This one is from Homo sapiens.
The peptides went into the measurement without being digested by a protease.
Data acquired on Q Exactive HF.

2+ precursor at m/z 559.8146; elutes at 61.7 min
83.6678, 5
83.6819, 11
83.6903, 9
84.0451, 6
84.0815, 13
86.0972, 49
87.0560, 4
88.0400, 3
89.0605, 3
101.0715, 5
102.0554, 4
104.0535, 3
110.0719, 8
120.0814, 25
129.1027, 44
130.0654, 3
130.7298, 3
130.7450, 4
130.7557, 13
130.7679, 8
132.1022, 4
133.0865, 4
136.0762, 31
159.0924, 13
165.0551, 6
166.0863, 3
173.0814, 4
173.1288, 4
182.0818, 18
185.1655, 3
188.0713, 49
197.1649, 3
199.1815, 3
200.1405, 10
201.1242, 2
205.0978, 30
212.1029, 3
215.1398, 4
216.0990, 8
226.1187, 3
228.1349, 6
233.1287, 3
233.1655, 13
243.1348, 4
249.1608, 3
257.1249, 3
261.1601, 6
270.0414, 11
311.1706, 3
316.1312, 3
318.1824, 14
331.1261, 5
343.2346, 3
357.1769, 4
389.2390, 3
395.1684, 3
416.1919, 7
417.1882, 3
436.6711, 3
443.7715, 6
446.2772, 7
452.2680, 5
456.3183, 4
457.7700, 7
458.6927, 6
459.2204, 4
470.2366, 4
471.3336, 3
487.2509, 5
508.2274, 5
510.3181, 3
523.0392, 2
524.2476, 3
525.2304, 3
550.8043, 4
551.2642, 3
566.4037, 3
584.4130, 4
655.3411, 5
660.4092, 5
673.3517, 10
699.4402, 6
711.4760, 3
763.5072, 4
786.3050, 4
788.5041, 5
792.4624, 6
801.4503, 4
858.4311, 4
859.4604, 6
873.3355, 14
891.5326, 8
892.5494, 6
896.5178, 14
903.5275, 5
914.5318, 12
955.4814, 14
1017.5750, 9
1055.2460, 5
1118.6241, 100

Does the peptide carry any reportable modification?
No modifications to list.

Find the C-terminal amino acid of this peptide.
W = tryptophan.

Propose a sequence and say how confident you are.
TNDKTIKLW
Estimated probability: 99%

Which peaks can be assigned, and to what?
84.0815: Imm-K-NH3, 86.0972: Imm-L/I, 87.0560: Imm-N, 88.0400: Imm-D, 159.0924: Imm-W, 205.0978: y1, 216.0990: b2, 318.1824: y2, 331.1261: b3, 343.2346: internal KTI, 446.2772: y3, 452.2680: y7++, 456.3183: internal TIKL, 457.7700: b8++, 459.2204: b4, 471.3336: internal KTIK, 550.8043: parent-H2O++, 655.3411: b6-H2O, 660.4092: y5, 673.3517: b6, 788.5041: y6, 801.4503: b7, 896.5178: b8-H2O, 903.5275: y7, 914.5318: b8, 1017.5750: y8, 1118.6241: parent

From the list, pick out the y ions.
y1, y2, y3, y5, y6, y7 and y8.

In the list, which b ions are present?
b2, b3, b4, b6, b7 and b8.

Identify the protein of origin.
Serine/threonine-protein phosphatase 2A 55 kDa regulatory subunit B gamma isoform (PPP2R2C, Q9Y2T4), residues 110 to 118; it is shared, with other genes numbering 2.